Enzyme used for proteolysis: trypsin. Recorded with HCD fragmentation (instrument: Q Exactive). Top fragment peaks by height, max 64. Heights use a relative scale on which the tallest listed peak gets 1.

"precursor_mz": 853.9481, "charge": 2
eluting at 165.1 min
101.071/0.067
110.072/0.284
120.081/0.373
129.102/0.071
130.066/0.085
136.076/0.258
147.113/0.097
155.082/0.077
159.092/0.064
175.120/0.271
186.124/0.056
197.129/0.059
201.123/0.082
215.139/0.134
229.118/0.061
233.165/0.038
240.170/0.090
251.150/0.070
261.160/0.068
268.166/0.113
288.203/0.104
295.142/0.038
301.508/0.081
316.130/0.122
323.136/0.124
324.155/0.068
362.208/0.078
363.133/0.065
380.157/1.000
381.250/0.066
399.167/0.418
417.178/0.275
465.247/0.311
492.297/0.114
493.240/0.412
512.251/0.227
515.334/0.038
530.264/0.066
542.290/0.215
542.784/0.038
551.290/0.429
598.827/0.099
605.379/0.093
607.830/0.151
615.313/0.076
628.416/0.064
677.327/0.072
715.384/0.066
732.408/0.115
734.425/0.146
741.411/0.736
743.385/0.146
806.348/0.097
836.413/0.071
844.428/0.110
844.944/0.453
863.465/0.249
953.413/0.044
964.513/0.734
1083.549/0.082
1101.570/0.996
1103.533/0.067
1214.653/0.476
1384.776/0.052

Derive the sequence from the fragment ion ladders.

The uncharged mass of the precursor at m/z 853.9481 (2+) is 1705.882 Da.

y series (read from the C-terminus; start 19.018, water plus a proton):
y1 175.120: +156.102 = R
y2 288.203: +113.083 = L/I
y4 492.297: +204.094 = tentatively F + G, order unknown
y5 605.379: +113.082 = L/I
y6 734.425: +129.046 = E
y7 863.465: +129.040 = E
y8 964.513: +101.048 = T
y9 1101.570: +137.057 = H
y10 1214.653: +113.083 = L/I
What remains between the final y ion and the whole peptide (MH+)? 492.24 = unidentified residues

b series, N-terminal end first, starting from the mass of a proton (1.007):
b? 323.136: +322.129 = unidentified residues
b? 380.157: +57.021 = G
b? 493.240: +113.083 = L/I
b? 743.385: +250.145 = tentatively H + L/I, order unknown
b? 844.428: +101.043 = T

Together the steps give (322.129 Da)GLLHTEEL(204.094 Da)LR, with each open stretch written as its mass. L is written for L/I.

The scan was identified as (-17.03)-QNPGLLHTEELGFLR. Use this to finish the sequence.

The gap of 322.129 is (-17.03)-QNP, calculated 322.128.
The gap of 204.094 is GF, calculated 204.090.
Total: 1705.879 Da calculated, 1705.882 Da from the precursor.

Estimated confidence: firm
Ion assignments: {"175.120": "y1", "288.203": "y2", "492.297": "y4", "605.379": "y5", "734.425": "y6", "863.465": "y7", "964.513": "y8", "1101.570": "y9", "551.290": "y9^2+", "1214.653": "y10", "607.830": "y10^2+", "741.411": "y13^2+", "323.136": "b3", "380.157": "b4", "493.240": "b5", "743.385": "b7", "844.428": "b8", "598.827": "y10-H2O^2+", "732.408": "y13-H2O^2+", "363.133": "b4-NH3", "295.142": "a3", "465.247": "a5", "844.944": "prec-H2O^2+", "155.082": "PG internal", "233.165": "FL-CO internal", "251.150": "LH internal", "261.160": "FL internal", "268.166": "PGL internal", "381.250": "PGLL internal", "101.071": "immonium Q", "110.072": "immonium H", "120.081": "immonium F"}